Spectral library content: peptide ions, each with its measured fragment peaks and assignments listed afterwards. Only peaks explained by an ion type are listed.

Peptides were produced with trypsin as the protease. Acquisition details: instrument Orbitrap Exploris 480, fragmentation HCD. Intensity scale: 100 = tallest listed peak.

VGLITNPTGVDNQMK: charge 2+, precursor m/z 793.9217
101.071 16 immonium Q
129.102 7 a(2)+
147.113 7 y(1)+
157.097 5 b(2)+
187.144 8 int. IT-CO
215.139 17 int. IT
216.098 5 int. TN
270.181 46 b(3)+
284.197 4 int. GLI
328.223 10 int. LIT
355.270 14 a(4)+
383.266 6 b(4)+
466.302 5 b(5)-H2O+
520.255 10 y(4)+
581.332 7 b(6)-NH3+
598.355 6 b(6)+
635.282 12 y(5)+
785.404 5 precursor-NH3++
791.371 15 y(7)+
892.426 12 y(8)+
971.459 7 y(9)-H2O+
972.453 9 y(9)-NH3+
989.472 100 y(9)+
1103.515 26 y(10)+
1204.563 46 y(11)+
1317.646 7 y(12)+
Estimated probability: 90%

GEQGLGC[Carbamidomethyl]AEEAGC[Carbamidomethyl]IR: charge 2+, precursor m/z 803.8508
101.071 22 immonium Q
175.119 13 y(1)+
187.071 23 b(2)+
372.148 17 b(4)+
505.255 18 y(4)+
576.293 16 y(5)+
701.813 12 y(13)-H2O++
705.332 20 y(6)+
834.378 24 y(7)+
905.413 31 y(8)+
1065.446 27 y(9)+
1122.467 100 y(10)+
1235.552 15 y(11)+
1292.571 29 y(12)+
Estimated probability: 99%